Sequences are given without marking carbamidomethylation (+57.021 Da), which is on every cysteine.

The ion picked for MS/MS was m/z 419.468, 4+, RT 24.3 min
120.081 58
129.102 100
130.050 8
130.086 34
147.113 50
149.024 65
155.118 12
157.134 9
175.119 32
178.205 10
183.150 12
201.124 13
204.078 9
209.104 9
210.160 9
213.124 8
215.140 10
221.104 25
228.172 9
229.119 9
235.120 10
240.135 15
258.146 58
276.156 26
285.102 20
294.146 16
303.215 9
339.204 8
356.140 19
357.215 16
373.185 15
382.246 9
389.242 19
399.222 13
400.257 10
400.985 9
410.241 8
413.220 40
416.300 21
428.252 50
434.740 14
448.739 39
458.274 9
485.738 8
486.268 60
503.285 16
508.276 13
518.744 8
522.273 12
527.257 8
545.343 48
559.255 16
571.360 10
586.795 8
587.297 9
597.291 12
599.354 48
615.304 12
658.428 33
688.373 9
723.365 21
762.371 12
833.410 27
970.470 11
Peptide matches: {"KVEAIM(ox)HAFENLEK": "secure"}
Molecular formula: C74H119N19O23S | Calculated mass: 1673.8447 Da | Share of listed intensity explained: 55% | Bond coverage: 11 of 13 | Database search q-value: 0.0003 | Protein: Histone-lysine N-methyltransferase SETD5 (SETD5, Q9C0A6) | Residues: 514-527 | Organism: Homo sapiens | Observed mass: 1673.843 Da | Residues the ladder does not order: K1-V2, I5-M6
Fragment annotation: [(120.081, "imm(F)"), (129.102, "y1-18"), (130.086, "y1-17"), (147.113, "y1"), (201.124, "int. VE-28"), (209.104, "int. HA"), (210.160, "b2-18"), (228.172, "b2"), (229.119, "int. VE"), (258.146, "y2-18"), (276.156, "y2"), (285.102, "int. M(ox)H"), (339.204, "b3-18"), (356.140, "int. M(ox)HA"), (357.215, "b3"), (389.242, "y3"), (400.257, "a4"), (410.241, "b4-18"), (413.220, "b7(2+)"), (428.252, "b4"), (448.739, "b8(2+)"), (485.738, "y8-17(2+)"), (503.285, "y4"), (522.273, "b9(2+)"), (559.255, "y9-17(2+)"), (586.795, "b10(2+)"), (587.297, "b10(2+) iso1"), (615.304, "y5-17"), (688.373, "b6"), (762.371, "y6-17"), (833.410, "y7-17"), (970.470, "y8-17")]

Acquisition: The biological source of the sample is Homo sapiens. Conditions of this sample: material: cells; genotype: overexpression of Flag-tagged SETD5 and OGT; treatment: Thiamet-G (OGA inhibitor); extract: anti-FLAG immunoprecipitation, SETD5 gel band in-gel tryptic digest. Digestion was done with trypsin. The peptide ions were fragmented by HCD; the mass spectrometer was Orbitrap Fusion Lumos.